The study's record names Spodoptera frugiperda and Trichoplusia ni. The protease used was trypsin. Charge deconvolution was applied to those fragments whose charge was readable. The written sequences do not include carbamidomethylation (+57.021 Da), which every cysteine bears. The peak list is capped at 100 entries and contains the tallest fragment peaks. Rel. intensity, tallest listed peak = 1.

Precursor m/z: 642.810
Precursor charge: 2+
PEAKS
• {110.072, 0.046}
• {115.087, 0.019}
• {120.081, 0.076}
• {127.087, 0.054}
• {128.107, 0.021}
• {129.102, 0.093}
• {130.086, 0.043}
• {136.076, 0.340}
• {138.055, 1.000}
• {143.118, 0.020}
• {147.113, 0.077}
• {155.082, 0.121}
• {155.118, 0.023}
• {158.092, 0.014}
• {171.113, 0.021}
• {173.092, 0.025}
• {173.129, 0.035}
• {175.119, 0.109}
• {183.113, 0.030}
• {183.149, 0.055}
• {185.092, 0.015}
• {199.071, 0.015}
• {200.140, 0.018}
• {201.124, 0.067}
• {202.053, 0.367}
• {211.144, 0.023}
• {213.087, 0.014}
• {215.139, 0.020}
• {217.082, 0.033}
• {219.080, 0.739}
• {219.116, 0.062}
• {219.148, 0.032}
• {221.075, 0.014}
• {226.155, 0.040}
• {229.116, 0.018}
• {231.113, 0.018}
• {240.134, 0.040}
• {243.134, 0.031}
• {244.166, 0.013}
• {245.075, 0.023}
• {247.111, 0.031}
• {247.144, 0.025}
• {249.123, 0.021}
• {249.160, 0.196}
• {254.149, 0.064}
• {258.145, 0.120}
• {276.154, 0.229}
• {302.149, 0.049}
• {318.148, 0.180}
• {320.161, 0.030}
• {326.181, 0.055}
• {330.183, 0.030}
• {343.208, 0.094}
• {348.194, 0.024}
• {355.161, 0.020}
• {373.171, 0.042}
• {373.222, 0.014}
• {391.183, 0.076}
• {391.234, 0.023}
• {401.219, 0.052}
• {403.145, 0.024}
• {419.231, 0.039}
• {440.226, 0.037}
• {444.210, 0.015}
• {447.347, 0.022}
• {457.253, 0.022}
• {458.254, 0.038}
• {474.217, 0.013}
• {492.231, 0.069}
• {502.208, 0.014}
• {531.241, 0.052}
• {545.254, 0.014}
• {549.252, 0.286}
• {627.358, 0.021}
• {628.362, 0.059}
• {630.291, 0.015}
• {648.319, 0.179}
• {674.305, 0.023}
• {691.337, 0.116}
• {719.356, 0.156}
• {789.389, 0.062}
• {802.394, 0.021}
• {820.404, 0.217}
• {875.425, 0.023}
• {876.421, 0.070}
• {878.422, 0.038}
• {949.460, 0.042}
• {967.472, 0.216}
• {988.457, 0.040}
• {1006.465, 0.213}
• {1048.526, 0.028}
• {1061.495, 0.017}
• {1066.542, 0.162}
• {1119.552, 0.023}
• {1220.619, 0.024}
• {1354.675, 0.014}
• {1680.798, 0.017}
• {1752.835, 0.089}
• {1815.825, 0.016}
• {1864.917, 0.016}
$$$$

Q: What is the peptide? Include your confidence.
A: AM(ox)VFTAVGTDEK (confident)

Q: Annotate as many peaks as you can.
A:
| m/z | ion |
|---|---|
| 219.080 | b2 |
| 549.252 | y5 |
| 276.154 | y2 |
| 820.404 | y8 |
| 967.472 | y9 |
| 318.148 | b3 |
| 648.319 | y6 |
| 1066.542 | y10 |
| 719.356 | y7 |
| 155.082 | b2-CH4SO |
| 258.145 | y2-H2O |
| 129.102 | y1-H2O |
| 147.113 | y1 |
| 120.081 | immonium F |
| 391.183 | y3 |
| 876.421 | b9-H2O |
| 492.231 | y4 |
| 254.149 | b3-CH4SO |
| 401.219 | b4-CH4SO |
| 531.241 | y5-H2O |
| 302.149 | internal FTA-H2O |
| 130.086 | y1-NH3 |
| 373.171 | y3-H2O |
| 949.460 | y9-H2O |
| 419.231 | internal VFTA |
| 320.161 | internal FTA |
| 330.183 | internal VFT-H2O |
| 1048.526 | y10-H2O |
| 348.194 | internal VFT |
| 403.145 | internal GTDE |
| 802.394 | y8-H2O |
| 474.217 | y4-H2O |